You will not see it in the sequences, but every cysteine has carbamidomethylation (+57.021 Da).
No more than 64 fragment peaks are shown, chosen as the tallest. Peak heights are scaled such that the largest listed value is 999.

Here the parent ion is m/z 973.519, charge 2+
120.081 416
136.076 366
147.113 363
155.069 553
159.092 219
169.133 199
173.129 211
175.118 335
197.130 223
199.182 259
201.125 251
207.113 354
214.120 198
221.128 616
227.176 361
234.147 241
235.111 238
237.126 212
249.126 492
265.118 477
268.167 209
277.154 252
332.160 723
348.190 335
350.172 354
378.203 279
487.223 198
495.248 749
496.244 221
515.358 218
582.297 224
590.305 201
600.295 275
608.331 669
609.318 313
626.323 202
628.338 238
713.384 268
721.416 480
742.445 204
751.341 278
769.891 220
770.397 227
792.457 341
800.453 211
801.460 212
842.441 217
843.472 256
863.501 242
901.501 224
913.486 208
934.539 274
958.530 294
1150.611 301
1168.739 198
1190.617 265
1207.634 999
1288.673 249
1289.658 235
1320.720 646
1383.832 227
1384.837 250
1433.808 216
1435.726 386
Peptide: TFTYLLGSEAAALLFNSK
Confidence: almost certain, 99%
Modifications: none
Chemical formula: C91H140N20O27
Theoretical neutral mass: 1945.0197 Da
Explained intensity: 56%
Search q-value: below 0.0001
Species: Bos taurus
Residues the ladder does not order: T1-F2, S8-E9
Assigned peaks: 147.113 -> y1, 234.147 -> y2, 348.190 -> y3, 495.248 -> y4, 608.331 -> y5, 721.416 -> y6, 792.457 -> y7, 863.501 -> y8, 934.539 -> y9, 1150.611 -> y11, 1207.634 -> y12, 1320.720 -> y13, 1433.808 -> y14, 249.126 -> b2, 350.172 -> b3, 626.323 -> b5, 1190.617 -> y12-NH3, 332.160 -> b3-H2O, 221.128 -> a2, 199.182 -> int(LL-CO), 214.120 -> int(AAA), 227.176 -> int(LL), 237.126 -> int(TY-CO), 265.118 -> int(TY), 277.154 -> int(YL), 378.203 -> int(TYL), 120.081 -> imm F, 136.076 -> imm Y

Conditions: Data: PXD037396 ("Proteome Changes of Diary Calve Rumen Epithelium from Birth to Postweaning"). In terms of species, the sample is from Bos taurus. Sample details: strain: Holstein; material: rumen epithelium. Proteins were subjected to digestion with trypsin. Instrument = Q Exactive HF; fragmentation = HCD.